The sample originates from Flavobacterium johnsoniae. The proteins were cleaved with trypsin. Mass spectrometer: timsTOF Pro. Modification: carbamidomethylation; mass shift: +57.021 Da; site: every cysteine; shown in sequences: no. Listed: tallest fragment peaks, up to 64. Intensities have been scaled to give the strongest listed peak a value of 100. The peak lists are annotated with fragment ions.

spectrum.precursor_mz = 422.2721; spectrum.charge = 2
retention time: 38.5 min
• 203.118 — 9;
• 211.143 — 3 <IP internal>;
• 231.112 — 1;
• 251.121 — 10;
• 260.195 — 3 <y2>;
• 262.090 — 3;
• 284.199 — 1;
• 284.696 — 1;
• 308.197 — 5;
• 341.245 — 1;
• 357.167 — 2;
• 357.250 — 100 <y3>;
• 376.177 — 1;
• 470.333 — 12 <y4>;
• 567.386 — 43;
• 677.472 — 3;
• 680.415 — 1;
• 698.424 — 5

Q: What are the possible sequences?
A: M(ox)LIIPIK
Confidence: probable

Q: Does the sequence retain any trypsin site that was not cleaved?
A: None.